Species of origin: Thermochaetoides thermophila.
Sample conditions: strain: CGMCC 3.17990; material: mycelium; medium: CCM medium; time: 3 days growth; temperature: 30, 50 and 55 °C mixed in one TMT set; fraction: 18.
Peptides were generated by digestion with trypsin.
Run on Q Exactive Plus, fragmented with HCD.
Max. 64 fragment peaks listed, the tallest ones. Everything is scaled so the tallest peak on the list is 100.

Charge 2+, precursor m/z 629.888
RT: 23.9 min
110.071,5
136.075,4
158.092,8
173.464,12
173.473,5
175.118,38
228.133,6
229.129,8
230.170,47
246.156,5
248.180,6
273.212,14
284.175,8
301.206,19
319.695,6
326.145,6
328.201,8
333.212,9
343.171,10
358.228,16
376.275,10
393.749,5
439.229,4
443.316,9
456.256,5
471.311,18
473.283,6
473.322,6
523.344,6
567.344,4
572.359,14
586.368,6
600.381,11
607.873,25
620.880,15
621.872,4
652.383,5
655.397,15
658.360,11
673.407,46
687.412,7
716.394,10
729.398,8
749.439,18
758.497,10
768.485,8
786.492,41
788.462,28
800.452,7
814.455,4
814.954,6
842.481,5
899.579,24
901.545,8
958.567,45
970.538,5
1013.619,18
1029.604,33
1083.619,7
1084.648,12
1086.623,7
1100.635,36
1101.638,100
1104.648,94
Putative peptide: (+229.16)-AGITTILNAR
Match probability: 99%
Close rivals: none close
Mods: a TMT 6/10/11-plex tag on the N-terminus
Chemical formula: C52[13C]4H100N15[15N]O16
Calculated monoisotopic mass: 1257.7608 Da
Share of listed intensity explained: 50%
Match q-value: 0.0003
Protein's organism: Chaetomium thermophilum
Order not fixed by the main ion series: none
Explained peaks:
  230.17 intact tag
  673.41 b_5
  958.57 y_9
  786.49 b_6
  175.12 y_1
  788.46 y_7
  899.58 b_7
  301.21 b_1
  1013.62 b_8
  471.31 b_3
  358.23 b_2
  620.88 prec-H2O^2
  655.40 b_5-H2O
  572.36 b_4
  273.21 a_1
  1084.65 b_9
  343.17 y_3-NH3
  758.50 a_6
  443.32 a_3
  901.55 y_8
  768.49 b_6-H2O
  229.13 y_2-NH3
  158.09 y_1-NH3
  687.41 y_6
  586.37 y_5
  473.28 y_4
  228.13 int. LN
  456.26 y_4-NH3
  246.16 y_2